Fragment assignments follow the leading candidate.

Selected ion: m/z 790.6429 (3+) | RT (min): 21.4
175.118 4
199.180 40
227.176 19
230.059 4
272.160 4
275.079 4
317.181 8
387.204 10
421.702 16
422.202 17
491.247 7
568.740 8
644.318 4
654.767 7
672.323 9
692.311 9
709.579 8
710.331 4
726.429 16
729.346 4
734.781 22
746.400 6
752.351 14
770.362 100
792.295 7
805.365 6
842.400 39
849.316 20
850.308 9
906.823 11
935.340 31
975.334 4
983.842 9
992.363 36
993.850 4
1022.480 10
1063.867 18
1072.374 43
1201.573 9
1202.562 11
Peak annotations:
1072.374: y18++
199.180: a2+
992.363: y17++
935.340: y16++
734.781: y12++
849.316: y14++
227.176: b2+
1063.867: y18-NH3++
906.823: y15++
387.204: b3+
983.842: y17-NH3++
568.740: y9++
491.247: y3+
792.295: y13++
654.767: y11++
805.365: y6+
275.079: internal C[Carbamidomethyl]N
175.118: y1+
Peptide matches:
- LLC[Carbamidomethyl]NGDNDC[Carbamidomethyl]GDQ[Deamidated]SDEANC[Carbamidomethyl]RR | 75%
- LLC[Carbamidomethyl]NGDNDC[Carbamidomethyl]GDQSDEAN[Deamidated]C[Carbamidomethyl]RR | 20%
Source protein: Complement component C8 beta chain (C8B, P07358); Measured neutral mass: 2368.907 Da

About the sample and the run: The material is from Homo sapiens. Sample conditions: material: depleted plasma; time: baseline; treatment: none (pre-treatment); clinical group: axial spondyloarthritis, responder. Digestion of the proteins employed trypsin. MS used: Q Exactive HF.